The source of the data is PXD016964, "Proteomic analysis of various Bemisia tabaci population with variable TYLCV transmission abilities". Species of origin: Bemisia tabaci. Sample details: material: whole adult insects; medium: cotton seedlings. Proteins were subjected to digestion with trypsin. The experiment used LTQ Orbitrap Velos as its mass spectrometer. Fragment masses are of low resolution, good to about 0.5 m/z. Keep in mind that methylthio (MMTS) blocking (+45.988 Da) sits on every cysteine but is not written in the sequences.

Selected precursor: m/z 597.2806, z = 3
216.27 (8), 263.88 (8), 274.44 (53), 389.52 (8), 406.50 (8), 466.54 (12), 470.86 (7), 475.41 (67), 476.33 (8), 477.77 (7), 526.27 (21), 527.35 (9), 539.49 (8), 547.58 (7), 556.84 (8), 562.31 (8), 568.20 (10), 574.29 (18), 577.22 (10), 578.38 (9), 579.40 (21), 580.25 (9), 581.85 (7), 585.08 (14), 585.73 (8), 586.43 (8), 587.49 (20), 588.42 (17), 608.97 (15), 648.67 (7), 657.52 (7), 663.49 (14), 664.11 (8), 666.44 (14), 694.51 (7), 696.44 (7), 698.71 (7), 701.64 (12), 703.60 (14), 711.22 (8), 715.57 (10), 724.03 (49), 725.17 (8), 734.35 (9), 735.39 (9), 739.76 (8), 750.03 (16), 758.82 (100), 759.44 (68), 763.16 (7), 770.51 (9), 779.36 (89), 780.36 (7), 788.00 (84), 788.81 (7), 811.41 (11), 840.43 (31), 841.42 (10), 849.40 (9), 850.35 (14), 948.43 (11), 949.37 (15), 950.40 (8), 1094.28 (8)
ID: SKQDDYLEDVAHDVR (firm)
Mods: none; Chemical formula: C75H116N22O29; Calculated mass: 1788.8279 Da; Matched intensity: 37%; Bonds covered: 10 of 14; Protein match: K Homology domain-containing protein (BEMITA_LOCUS978, A0A9P0EW62); Protein positions: 1151-1165; Organism: Bemisia tabaci; Order not shown by the fragments: S1-K2, Y6-L7, V10-A11, V14-R15
Labelled peaks:
216.27  b2
263.88  y4++
406.50  y7++ or y10+++
470.86  y8++
526.27  y4
574.29  b5
579.40  y5-H2O
608.97  y10++
666.44  y11++
696.44  y6
701.64  b12++
724.03  y12++
750.03  b13-H2O++
758.82  b13++
788.00  y13++
811.41  y7
850.35  b7